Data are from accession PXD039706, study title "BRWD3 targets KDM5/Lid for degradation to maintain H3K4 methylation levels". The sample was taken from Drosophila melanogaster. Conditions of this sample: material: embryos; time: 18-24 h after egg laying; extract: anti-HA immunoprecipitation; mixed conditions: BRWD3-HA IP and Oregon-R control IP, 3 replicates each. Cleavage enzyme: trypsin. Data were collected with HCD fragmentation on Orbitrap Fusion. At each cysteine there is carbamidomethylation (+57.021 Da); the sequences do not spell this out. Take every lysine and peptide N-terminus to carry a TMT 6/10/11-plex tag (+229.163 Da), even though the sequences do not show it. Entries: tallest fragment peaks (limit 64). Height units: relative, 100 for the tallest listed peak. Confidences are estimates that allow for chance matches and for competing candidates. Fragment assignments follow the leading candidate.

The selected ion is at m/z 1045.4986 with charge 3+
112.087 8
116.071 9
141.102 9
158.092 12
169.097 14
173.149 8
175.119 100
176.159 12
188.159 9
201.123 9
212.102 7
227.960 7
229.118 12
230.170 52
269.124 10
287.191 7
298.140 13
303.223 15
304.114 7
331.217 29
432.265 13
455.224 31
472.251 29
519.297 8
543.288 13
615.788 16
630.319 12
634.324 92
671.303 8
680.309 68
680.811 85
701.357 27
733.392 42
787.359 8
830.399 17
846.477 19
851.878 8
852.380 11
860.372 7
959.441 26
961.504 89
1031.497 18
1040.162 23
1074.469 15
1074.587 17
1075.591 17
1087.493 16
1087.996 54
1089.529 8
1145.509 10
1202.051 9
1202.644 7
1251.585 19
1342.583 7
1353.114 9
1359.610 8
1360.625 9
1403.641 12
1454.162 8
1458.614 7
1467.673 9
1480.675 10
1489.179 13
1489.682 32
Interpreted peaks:
112.087  imm. R-NH3
141.102  internal AP-CO
158.092  y1-NH3
169.097  internal AP
175.119  y1
201.123  internal LD-CO
229.118  internal LD
230.170  tag ion
298.140  internal PAE
303.223  a1
304.114  internal TSD
331.217  b1
432.265  b2
455.224  y4-NH3
472.251  y4
519.297  b3
543.288  y5
615.788  y11++
630.319  y6
634.324  b4
671.303  y12-H2O++
680.309  y12++
680.811  y12++ M+1
701.357  y7
733.392  b5
787.359  y14++
830.399  y8
846.477  b6
851.878  y15++
852.380  y15++ M+1
959.441  y9
961.504  b7
1074.469  y10
1074.587  b8
1075.591  b8 M+1
1087.493  y19++
1202.644  b9
1342.583  y12-NH3
1359.610  y12
1360.625  y12 M+1
1480.675  b25++
Proposed sequence: TTSDVLDIQTEEVDERDEEASAPAER
Probability correct: 99%
PTMs: only the fixed ones
Calculated mass: 3133.4738 Da
Precursor mass error: +0.1 ppm
Bond coverage: 21 of 25
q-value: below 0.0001
Protein match: Acinus, isoform A (Acn, Q9VJ12)
Position in protein: 208-233
Taxon: Drosophila melanogaster
Measured neutral mass: 3133.474 Da
Order taken from the database: T10-E11, V13-D14, P23-E25